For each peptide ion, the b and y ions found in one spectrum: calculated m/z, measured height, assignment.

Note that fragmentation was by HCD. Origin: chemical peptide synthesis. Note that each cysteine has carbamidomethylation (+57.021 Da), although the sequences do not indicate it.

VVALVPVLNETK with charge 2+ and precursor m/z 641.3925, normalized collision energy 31
147.113: 17 "y1";
199.144: 23 "b2";
248.160: 2 "y2";
270.181: 38 "b3";
383.265: 38 "b4";
400.729: 7 "y7^2";
482.334: 7 "b5";
491.246: 5 "y4";
604.330: 6 "y5";
800.451: 100 "y7";
899.520: 20 "y8";
1012.604: 9 "y9";
1083.641: 23 "y10"

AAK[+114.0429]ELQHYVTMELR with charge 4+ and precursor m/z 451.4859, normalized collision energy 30
143.081: 13 "b2";
175.119: 26 "y1";
193.113: 2 "b3^2";
274.647: 3 "y4^2";
288.203: 66 "y2";
314.177: 2 "b5^2";
385.219: 13 "b3";
417.246: 100 "y3";
446.735: 17 "b7^2";
514.262: 39 "b4";
524.766: 5 "y8^2";
528.267: 21 "b8^2";
548.286: 57 "y4";
554.287: 1 "y12^3";
577.801: 11 "b9^2";
588.795: 2 "y9^2";
627.346: 4 "b5";
628.325: 9 "b10^2";
645.337: 3 "y10^2";
649.334: 26 "y5";
709.858: 6 "y11^2";
748.402: 11 "y6";
755.405: 6 "b6";
892.464: 7 "b7";
911.466: 9 "y7";
1048.524: 3 "y8";
1055.527: 3 "b8"

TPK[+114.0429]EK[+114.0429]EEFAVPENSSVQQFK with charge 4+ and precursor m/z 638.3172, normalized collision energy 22
147.113: 4 "y1";
199.108: 3 "b2";
275.653: 2 "y4^2";
294.181: 5 "y2";
325.187: 6 "y5^2";
368.703: 6 "y6^2";
406.717: 1 "b5^2";
412.219: 10 "y7^2";
422.240: 7 "y3";
469.241: 8 "y8^2";
471.238: 3 "b6^2";
495.584: 3 "b11^3";
535.759: 6 "b7^2";
538.598: 3 "b12^3";
550.298: 36 "y4";
576.613: 8 "b13^3";
582.288: 21 "y10^2";
605.623: 20 "b14^3";
609.293: 7 "b8^2";
631.822: 1 "y11^2";
644.812: 19 "b9^2";
649.367: 34 "y5";
694.346: 100 "b10^2";
736.399: 34 "y6";
742.873: 5 "b11^2";
753.029: 1 "b18^3";
807.394: 34 "b12^2";
823.431: 17 "y7";
864.415: 21 "b13^2";
907.931: 8 "b14^2";
937.474: 11 "y8";
951.447: 7 "b15^2";
1000.982: 2 "b16^2";
1066.516: 1 "y9";
1129.040: 1 "b18^2";
1163.569: 2 "y10";
1387.685: 5 "b10"

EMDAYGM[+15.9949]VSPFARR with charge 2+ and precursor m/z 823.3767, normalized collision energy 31
175.119: 37 "y1";
261.090: 3 "b2";
376.117: 13 "b3";
416.743: 5 "y7^2";
447.154: 15 "b4";
490.261: 3 "y8^2";
518.771: 5 "y9^2";
600.303: 3 "y10^2";
610.218: 5 "b5";
635.822: 100 "y11^2";
646.378: 11 "y5";
667.239: 3 "b6";
693.335: 6 "y12^2";
733.410: 11 "y6";
758.855: 18 "y13^2";
832.479: 5 "y7";
1036.536: 3 "y9";
1471.634: 5 "b13"

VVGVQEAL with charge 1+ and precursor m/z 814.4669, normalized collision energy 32
132.102: 11 "y1";
199.144: 41 "b2";
203.139: 21 "y2";
256.166: 100 "b3";
332.182: 5 "y3";
355.234: 31 "b4";
460.240: 23 "y4";
483.293: 14 "b5";
612.335: 16 "b6";
683.372: 10 "b7";
715.398: 2 "y7"

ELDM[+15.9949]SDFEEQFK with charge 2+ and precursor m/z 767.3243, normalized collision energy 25
147.113: 23 "y1";
243.134: 16 "b2";
294.181: 45 "y2";
358.161: 10 "b3";
422.240: 27 "y3";
505.196: 8 "b4";
551.282: 44 "y4";
588.747: 20 "y9^2";
592.228: 2 "b5";
646.261: 39 "y10^2";
680.325: 48 "y5";
702.803: 11 "y11^2";
707.255: 4 "b6";
827.393: 51 "y6";
854.324: 3 "b7";
942.420: 56 "y7";
983.366: 3 "b8";
1029.452: 100 "y8";
1176.488: 20 "y9";
1240.467: 3 "b10";
1291.515: 42 "y10";
1387.536: 1 "b11"

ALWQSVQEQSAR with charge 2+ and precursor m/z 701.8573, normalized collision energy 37
175.119: 19 "y1";
185.128: 10 "b2";
246.156: 5 "y2";
333.188: 12 "y3";
371.208: 6 "b3";
461.247: 22 "y4";
499.266: 2 "b4";
586.298: 1 "b5";
590.289: 20 "y5";
718.348: 40 "y6";
817.416: 29 "y7";
904.448: 100 "y8";
1032.507: 43 "y9";
1218.586: 12 "y10"

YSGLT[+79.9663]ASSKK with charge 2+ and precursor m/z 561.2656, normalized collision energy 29
147.113: 32 "y1";
251.103: 80 "b2";
275.208: 7 "y2";
308.124: 27 "b3";
351.165: 3 "y6^2";
362.240: 12 "y3";
407.707: 3 "y7^2";
421.208: 8 "b4";
436.218: 57 "y8^2";
449.272: 35 "y4";
479.734: 100 "y9^2";
520.309: 51 "y5";
701.323: 25 "y6";
814.407: 8 "y7";
871.428: 89 "y8";
958.461: 68 "y9";
975.418: 5 "b9"